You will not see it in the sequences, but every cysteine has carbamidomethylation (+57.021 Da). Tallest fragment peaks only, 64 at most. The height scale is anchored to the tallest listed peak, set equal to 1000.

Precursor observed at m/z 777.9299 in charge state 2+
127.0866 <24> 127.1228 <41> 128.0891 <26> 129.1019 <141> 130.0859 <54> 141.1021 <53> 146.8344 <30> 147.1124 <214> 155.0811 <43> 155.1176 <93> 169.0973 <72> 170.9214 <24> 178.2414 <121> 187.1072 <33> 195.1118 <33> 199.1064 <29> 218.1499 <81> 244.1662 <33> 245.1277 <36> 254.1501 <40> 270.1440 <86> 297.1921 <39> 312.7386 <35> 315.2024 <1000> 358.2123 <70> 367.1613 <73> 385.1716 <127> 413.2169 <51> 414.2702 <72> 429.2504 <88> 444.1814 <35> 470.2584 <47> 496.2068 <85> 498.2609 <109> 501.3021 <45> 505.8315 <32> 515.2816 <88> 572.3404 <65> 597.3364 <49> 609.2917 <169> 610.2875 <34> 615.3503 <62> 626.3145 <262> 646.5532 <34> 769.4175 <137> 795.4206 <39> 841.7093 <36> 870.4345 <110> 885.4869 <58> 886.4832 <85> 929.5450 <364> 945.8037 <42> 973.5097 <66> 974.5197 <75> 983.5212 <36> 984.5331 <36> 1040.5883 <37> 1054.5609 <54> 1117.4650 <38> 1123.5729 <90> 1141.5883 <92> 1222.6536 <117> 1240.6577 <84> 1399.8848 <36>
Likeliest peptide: [Delta:H(2)C(2)]-KDDLQPFLASVPAK
Assignment confidence: medium
Other possibilities: none
Neutral mass: 1553.845 Da
Peaks accounted for: 127.1228 a1, 129.1019 y1-H2O, 130.0859 y1-NH3, 141.1021 internal PA-CO, 147.1124 y1, 155.1176 b1, 169.0973 internal PA, 187.1072 internal SV, 218.1499 y2, 245.1277 internal PF, 270.1440 b2, 297.1921 y3-H2O, 315.2024 y3, 358.2123 internal PFL, 367.1613 b3-H2O, 385.1716 b3, 414.2702 y4, 429.2504 internal PFLA, 470.2584 a4, 498.2609 b4, 501.3021 y5, 572.3404 y6, 609.2917 b5-NH3, 615.3503 internal PFLASV, 626.3145 b5, 769.4175 prec-NH3²⁺, 870.4345 b7, 929.5450 y9, 983.5212 b8, 984.5331 b8 13C, 1054.5609 b9, 1123.5729 b10-H2O, 1141.5883 b10, 1222.6536 b11-H2O, 1240.6577 b11

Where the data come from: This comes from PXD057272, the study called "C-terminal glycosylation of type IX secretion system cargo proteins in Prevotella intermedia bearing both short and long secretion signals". The specimen is from Prevotella intermedia ATCC 25611 = DSM 20706. Recorded for this sample: strain: ATCC 25611; medium: brain-heart infusion and tryptic soy broth with hemin, vitamin K and cysteine; time: 24 h growth. The digestion used trypsin. Measured on Orbitrap Fusion Lumos.